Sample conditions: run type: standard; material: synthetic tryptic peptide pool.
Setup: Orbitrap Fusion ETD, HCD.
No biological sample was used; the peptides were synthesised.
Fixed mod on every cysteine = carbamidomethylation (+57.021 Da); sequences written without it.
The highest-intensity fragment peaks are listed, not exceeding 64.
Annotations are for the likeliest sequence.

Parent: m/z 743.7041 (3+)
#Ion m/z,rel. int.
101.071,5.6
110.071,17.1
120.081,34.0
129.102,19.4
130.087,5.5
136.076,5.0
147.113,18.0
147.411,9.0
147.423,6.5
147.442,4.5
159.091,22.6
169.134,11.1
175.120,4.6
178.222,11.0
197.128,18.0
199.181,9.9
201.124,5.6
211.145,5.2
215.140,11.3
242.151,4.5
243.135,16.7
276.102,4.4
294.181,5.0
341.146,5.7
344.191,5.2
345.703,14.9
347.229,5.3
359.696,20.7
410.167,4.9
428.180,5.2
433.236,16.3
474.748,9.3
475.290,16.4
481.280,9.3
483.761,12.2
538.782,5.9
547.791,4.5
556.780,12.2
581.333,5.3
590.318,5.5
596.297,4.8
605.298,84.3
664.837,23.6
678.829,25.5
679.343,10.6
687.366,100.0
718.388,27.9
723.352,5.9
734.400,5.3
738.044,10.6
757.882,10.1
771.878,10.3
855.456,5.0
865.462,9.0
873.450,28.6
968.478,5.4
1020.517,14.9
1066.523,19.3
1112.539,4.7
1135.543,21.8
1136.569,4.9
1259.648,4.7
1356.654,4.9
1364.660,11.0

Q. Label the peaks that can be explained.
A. y6 at 687.366; b11²⁺ at 605.298; Imm-F at 120.081; y7 at 873.450; b7 at 718.388; b12²⁺ at 678.829; Imm-W at 159.091; y9 at 1135.543; b7²⁺ at 359.696; y1-H2O at 129.102; y18²⁺ at 1066.523; y1 at 147.113; int PV at 197.128; Imm-H at 110.071; y4 at 475.290; b8²⁺ at 433.236; y8 at 1020.517; b9²⁺ at 483.761; int PV-CO at 169.134; y11 at 1364.660; precursor-NH3³⁺ at 738.044; b13²⁺ at 771.878; b9-H2O²⁺ at 474.748; b8 at 865.462; b10-H2O²⁺ at 538.782; int PDQ at 341.146; Imm-Q at 101.071; int IS at 201.124; y1-NH3 at 130.087; y5 at 590.318; y16²⁺ at 968.478; b6 at 581.333; y3 at 347.229; y6²⁺ at 344.191; int PDQS at 428.180; y7-H2O at 855.456; b3 at 294.181; b12 at 1356.654; b11-H2O²⁺ at 596.297; b10²⁺ at 547.791

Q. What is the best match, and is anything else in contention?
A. PPVISSHFTQDFWPDQSIK
Certainty: confident, 99%

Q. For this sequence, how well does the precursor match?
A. Expected m/z 743.7040; deviation +0.1 ppm.

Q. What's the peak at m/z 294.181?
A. Peak m/z 294.181 -> b3: the first 3 residues (PPV), charge 1+.

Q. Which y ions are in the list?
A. y1, y3, y4, y5, y6, y7, y8, y9, y11, y16 and y18.